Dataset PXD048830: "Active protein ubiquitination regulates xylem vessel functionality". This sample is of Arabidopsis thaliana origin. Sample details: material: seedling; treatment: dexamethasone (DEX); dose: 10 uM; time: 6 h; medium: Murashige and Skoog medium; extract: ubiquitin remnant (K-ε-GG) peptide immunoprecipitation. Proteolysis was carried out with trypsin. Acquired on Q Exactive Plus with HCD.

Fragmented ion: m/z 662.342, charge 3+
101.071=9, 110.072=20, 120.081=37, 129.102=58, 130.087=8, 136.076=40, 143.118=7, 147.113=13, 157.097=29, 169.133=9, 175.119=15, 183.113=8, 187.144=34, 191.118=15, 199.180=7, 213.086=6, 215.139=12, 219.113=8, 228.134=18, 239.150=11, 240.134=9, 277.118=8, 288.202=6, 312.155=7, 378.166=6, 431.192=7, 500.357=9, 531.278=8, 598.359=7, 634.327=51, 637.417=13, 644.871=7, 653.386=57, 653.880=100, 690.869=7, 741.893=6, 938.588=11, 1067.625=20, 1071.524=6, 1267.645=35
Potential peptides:
#1 GVAFETIPVDLMK(+114.04)GEHK: 90%
Molecular formula: C88H141N23O27S; Explained intensity: 40%; Cleavages seen: 6 of 16; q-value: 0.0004; Protein: Glutathione S-transferase F9 (GSTF9, O80852); Order not shown by the fragments: G1-V2, F4-T6, P8-V9, D10-H16
Ion assignments:
y1: 147.113
y8: 1071.524
y10: 1267.645
y10(2+): 634.327
y11(2+): 690.869
b2: 157.097
b3: 228.134
y1-NH3: 130.087
a2: 129.102
int(PVD): 312.155
int(FET): 378.166
immonium H: 110.072
immonium F: 120.081